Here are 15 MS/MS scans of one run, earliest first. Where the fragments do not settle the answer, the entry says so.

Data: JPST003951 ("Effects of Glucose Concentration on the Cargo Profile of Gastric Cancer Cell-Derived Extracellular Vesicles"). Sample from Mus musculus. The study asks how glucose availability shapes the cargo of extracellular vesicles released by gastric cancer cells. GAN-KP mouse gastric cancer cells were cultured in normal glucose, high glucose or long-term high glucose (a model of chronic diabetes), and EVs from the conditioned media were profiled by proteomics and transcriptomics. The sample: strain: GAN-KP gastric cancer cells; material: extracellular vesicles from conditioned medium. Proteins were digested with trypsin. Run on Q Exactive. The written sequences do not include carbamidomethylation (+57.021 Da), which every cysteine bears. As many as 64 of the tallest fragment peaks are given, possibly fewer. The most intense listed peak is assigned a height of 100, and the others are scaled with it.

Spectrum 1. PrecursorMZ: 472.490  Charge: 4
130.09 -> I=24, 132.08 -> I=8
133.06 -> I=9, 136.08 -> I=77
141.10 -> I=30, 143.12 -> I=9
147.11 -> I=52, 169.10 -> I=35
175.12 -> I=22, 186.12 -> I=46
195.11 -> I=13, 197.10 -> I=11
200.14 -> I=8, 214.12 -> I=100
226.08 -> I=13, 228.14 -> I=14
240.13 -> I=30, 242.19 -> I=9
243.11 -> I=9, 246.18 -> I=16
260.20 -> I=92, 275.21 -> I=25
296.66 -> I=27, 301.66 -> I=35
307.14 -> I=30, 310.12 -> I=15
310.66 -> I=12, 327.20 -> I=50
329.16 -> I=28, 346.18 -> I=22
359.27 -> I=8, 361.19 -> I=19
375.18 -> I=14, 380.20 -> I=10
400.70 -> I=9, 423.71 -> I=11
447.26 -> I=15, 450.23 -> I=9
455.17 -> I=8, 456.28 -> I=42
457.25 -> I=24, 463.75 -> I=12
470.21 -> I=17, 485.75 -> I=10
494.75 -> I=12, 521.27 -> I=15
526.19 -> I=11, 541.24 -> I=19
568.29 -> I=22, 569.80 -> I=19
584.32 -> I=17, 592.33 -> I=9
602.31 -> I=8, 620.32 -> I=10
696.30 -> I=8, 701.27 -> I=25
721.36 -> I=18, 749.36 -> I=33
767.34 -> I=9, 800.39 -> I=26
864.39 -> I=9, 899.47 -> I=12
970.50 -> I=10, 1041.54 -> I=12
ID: ENIATYGPQESSHVNLK
How sure: 30%
Other contenders: anything else, 70%
Ion assignments: 130.09 -> y1-NH3, 136.08 -> immonium Y, 147.11 -> y1, 226.08 -> b2-H2O, 242.19 -> y2-H2O, 260.20 -> y2, 327.20 -> int(VNL), 380.20 -> y10³⁺, 456.28 -> y4-NH3, 457.25 -> y8²⁺, 521.27 -> y9²⁺, 569.80 -> y10²⁺, 721.36 -> y13-H2O²⁺, 749.36 -> b7, 1041.54 -> y9

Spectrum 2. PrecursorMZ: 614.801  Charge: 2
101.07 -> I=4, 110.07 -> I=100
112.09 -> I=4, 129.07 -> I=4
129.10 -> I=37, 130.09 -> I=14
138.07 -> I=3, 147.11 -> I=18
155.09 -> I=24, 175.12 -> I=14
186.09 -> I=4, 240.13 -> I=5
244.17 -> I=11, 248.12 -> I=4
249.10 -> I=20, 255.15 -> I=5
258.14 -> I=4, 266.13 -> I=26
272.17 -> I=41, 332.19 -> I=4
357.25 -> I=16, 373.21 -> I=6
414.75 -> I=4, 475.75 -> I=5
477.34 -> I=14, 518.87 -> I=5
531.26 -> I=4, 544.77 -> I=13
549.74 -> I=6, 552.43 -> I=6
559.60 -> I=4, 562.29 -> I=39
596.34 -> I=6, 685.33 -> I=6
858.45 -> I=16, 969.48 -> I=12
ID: none found

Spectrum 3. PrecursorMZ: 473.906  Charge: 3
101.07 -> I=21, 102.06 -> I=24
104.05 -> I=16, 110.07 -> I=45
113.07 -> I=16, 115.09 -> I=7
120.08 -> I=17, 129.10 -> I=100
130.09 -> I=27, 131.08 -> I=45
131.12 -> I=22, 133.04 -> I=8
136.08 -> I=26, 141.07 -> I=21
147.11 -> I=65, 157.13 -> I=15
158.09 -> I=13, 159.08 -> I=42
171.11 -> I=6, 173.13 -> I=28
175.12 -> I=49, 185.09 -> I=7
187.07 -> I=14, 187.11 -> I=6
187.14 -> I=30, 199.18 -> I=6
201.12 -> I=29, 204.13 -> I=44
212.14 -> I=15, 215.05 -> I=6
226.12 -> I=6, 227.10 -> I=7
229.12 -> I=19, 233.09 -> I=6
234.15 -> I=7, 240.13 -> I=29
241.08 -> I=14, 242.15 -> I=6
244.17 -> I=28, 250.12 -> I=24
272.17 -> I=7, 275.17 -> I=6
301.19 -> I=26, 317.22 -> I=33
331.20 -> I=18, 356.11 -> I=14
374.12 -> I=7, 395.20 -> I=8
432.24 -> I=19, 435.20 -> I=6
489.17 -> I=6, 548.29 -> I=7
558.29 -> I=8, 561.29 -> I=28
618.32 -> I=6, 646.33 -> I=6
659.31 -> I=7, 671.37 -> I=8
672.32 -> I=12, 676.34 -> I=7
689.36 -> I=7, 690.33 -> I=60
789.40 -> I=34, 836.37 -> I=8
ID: no confident match

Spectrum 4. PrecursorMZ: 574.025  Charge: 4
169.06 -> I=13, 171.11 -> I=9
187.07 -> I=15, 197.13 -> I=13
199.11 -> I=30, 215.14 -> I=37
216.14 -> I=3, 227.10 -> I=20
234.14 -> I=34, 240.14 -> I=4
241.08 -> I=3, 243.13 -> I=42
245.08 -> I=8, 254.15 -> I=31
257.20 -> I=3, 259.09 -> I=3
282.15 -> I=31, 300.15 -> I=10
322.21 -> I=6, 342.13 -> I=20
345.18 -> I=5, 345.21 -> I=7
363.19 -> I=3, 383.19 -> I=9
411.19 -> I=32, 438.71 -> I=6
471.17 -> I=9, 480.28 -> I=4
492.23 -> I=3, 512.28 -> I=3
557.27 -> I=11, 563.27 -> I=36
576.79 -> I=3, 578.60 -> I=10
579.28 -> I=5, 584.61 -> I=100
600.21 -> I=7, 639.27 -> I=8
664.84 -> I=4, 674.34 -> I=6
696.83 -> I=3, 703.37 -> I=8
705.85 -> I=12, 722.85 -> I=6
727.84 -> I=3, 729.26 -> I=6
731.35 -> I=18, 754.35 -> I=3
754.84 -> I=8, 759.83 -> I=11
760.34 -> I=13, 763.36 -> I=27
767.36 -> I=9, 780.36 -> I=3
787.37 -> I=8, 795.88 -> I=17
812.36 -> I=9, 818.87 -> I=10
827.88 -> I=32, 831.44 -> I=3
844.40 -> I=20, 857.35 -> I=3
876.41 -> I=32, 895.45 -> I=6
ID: no reliable match

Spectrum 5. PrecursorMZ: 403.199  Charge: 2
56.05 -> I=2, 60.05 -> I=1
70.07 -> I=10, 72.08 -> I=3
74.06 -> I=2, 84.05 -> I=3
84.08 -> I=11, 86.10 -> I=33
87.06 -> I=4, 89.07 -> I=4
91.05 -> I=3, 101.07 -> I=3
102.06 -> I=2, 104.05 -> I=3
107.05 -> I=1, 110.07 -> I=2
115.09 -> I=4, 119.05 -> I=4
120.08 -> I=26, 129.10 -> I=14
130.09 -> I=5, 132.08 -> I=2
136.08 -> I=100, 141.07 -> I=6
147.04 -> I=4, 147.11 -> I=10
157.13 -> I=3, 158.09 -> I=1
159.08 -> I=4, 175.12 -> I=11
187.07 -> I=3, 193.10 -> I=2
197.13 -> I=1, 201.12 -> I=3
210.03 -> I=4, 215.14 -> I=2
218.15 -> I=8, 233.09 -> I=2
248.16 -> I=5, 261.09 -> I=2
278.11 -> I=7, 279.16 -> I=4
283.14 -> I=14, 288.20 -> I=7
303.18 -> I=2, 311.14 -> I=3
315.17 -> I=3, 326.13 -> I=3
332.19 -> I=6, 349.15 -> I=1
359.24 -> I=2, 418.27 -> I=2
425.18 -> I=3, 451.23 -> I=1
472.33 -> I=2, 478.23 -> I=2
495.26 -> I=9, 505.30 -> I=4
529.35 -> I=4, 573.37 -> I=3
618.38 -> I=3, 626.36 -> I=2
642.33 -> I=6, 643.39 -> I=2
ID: no reliable match

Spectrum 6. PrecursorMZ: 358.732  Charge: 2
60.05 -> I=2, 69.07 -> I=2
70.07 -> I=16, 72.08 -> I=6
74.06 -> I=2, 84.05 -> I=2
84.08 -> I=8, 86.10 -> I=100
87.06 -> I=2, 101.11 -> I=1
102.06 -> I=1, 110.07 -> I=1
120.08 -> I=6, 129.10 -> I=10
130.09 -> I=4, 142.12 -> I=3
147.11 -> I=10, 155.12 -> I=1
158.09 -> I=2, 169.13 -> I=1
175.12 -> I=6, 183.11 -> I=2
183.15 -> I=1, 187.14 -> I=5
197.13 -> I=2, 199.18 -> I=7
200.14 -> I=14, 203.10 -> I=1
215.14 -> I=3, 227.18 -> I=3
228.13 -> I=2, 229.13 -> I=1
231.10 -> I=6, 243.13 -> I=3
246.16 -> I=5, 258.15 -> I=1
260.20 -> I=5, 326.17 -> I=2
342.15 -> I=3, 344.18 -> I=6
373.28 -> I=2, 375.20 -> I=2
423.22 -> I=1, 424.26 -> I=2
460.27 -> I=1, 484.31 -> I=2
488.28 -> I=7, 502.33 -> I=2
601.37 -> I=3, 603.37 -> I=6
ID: no reliable match

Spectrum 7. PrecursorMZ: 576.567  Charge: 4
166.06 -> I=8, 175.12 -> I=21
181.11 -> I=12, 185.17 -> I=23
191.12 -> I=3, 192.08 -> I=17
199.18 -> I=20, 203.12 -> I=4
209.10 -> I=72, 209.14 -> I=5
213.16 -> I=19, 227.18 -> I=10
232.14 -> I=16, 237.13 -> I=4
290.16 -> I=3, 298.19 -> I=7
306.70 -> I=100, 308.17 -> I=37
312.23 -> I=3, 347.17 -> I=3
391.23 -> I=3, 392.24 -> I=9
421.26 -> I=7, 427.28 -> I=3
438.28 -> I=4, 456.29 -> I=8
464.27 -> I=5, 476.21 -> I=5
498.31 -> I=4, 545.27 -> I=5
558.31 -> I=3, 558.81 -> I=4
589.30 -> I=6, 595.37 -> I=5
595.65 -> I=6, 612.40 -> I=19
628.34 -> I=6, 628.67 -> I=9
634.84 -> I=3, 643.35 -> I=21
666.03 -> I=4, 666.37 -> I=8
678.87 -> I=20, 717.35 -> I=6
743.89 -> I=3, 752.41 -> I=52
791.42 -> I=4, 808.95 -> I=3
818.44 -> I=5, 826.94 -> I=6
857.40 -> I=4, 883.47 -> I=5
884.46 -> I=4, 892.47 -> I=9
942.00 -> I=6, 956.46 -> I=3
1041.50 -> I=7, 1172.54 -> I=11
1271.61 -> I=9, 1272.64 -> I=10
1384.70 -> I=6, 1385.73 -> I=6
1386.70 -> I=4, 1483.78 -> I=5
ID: no confident match

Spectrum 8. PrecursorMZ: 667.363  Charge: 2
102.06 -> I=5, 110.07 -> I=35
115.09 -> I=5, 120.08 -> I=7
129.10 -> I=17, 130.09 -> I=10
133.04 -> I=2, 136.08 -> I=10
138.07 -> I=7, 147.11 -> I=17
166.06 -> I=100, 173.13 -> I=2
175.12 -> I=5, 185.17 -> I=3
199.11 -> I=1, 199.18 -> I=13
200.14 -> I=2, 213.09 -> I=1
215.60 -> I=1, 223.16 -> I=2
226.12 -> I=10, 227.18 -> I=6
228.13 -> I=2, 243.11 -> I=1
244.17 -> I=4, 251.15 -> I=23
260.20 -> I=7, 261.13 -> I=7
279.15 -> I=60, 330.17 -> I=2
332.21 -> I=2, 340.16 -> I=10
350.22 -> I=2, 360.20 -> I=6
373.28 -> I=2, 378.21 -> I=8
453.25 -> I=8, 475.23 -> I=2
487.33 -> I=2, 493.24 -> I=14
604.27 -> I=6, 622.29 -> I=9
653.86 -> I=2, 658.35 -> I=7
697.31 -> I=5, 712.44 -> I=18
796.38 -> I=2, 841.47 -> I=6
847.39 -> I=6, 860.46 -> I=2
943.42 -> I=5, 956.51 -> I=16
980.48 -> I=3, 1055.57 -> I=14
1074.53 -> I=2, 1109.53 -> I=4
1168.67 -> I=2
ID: SIETTDISNLIK
How sure: 60%
Other contenders: anything else, 40%
Ion assignments: 102.06 -> immonium E, 129.10 -> y1-H2O, 130.09 -> y1-NH3, 147.11 -> y1, 173.13 -> a2, 260.20 -> y2, 330.17 -> b3, 373.28 -> y3, 487.33 -> y4, 658.35 -> precursor-H2O²⁺, 1074.53 -> b10

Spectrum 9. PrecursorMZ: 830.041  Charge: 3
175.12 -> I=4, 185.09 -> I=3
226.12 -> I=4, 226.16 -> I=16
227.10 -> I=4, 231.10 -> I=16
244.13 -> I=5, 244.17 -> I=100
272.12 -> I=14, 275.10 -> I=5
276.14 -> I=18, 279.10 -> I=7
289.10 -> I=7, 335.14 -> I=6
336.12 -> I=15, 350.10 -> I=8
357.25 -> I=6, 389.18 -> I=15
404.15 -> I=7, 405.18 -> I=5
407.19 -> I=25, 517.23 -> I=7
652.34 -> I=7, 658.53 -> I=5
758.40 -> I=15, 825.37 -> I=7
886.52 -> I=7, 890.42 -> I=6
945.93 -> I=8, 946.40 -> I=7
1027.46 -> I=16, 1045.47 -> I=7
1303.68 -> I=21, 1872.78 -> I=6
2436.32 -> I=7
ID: unidentified

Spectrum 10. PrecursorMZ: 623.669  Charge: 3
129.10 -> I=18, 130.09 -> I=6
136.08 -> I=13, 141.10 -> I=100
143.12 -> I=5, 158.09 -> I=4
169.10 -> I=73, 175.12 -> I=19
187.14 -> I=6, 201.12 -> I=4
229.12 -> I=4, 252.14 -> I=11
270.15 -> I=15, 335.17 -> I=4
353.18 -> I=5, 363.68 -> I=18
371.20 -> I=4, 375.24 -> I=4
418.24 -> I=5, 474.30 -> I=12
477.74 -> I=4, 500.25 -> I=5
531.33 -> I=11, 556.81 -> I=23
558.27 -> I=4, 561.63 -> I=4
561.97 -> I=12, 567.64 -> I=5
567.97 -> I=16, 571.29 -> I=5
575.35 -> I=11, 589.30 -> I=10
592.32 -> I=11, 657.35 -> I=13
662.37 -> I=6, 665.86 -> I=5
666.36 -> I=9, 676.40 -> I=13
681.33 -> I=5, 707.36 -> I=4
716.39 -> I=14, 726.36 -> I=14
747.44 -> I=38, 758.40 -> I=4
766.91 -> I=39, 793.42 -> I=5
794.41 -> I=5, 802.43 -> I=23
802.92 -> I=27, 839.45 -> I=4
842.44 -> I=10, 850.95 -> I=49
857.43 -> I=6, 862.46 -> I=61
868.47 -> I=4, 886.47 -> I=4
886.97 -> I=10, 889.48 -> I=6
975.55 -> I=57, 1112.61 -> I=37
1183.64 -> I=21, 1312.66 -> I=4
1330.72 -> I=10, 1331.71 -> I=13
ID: no reliable match

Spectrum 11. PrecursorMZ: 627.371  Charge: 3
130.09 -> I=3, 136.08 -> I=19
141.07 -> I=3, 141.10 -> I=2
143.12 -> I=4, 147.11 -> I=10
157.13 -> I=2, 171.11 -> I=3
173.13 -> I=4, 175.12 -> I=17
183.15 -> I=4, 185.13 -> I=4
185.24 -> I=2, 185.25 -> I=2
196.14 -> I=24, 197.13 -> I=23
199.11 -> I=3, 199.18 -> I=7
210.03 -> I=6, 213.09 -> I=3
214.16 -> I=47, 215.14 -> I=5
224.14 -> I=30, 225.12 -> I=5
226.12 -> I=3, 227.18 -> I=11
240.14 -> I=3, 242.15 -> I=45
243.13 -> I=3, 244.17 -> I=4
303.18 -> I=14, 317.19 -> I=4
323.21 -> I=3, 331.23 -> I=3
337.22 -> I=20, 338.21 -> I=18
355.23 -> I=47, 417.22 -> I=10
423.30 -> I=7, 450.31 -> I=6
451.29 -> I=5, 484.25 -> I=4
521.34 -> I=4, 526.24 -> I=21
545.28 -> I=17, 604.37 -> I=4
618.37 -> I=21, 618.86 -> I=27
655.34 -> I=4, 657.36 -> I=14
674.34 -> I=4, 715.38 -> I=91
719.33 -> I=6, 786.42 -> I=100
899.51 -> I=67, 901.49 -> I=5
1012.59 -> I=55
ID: unassigned

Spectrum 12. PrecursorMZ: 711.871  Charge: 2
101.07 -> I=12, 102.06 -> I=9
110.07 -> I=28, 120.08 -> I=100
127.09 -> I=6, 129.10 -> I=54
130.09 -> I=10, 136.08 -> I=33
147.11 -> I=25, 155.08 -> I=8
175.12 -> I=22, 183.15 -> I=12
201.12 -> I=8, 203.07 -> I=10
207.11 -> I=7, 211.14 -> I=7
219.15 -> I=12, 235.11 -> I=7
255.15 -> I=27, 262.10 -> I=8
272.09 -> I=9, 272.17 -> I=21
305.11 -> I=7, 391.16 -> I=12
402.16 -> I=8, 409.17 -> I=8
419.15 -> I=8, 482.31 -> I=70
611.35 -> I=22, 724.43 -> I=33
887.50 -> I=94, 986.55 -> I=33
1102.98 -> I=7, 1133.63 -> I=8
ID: unassigned

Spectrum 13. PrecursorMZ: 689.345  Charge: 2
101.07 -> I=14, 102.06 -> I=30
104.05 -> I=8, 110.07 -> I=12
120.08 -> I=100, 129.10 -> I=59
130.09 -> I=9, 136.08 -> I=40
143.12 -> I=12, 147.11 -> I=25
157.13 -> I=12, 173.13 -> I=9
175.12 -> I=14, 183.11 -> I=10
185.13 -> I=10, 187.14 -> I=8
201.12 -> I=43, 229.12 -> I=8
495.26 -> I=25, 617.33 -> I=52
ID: none found

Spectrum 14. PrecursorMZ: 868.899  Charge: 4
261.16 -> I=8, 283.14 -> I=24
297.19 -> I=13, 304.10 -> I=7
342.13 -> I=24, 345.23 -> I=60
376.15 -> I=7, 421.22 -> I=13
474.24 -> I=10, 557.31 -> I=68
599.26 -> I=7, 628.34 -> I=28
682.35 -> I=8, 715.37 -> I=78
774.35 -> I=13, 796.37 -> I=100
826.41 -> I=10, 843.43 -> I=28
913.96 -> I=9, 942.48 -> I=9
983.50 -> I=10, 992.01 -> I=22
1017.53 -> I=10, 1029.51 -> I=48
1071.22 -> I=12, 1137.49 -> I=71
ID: RYTPYDPEDPGQETNVSM(ox)SFIWQSAPDIGR
How sure: 90%
Other contenders: none in contention
Formula: C152H222N40O52S
Explained intensity: 81%
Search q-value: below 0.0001
Ion assignments: 261.16 -> int(FI), 283.14 -> int(PGQ), 342.13 -> int(DPE), 345.23 -> y3, 376.15 -> int(PYD), 421.22 -> b3, 557.31 -> y5, 628.34 -> y6, 715.37 -> y7, 796.37 -> b6, 826.41 -> y8-NH3, 843.43 -> y8, 1029.51 -> y9, 1137.49 -> b9

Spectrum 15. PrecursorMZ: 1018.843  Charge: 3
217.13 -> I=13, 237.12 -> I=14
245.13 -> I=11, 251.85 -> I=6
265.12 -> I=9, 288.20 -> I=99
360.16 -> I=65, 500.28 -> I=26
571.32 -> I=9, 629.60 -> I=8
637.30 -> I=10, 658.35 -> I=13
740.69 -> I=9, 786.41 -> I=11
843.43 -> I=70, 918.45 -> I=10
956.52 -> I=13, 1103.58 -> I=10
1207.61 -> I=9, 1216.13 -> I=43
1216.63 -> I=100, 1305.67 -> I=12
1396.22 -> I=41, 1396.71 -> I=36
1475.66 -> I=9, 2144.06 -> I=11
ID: YTPFDPTSEGQRASVIMAFIGQSAPDIR
How sure: 90%
Other contenders: none in contention
Formula: C135H208N36O43S
Explained intensity: 79%
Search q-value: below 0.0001
Ion assignments: 217.13 -> int(PF-CO), 237.12 -> a2, 245.13 -> int(PF), 265.12 -> b2, 288.20 -> y2, 360.16 -> int(PFD), 500.28 -> y4, 571.32 -> y5, 658.35 -> y6, 786.41 -> y7, 843.43 -> y8, 956.52 -> y9, 1103.58 -> y10, 1207.61 -> y23-NH3²⁺, 1216.13 -> y23²⁺, 1216.63 -> y23²⁺ 13C, 1305.67 -> y12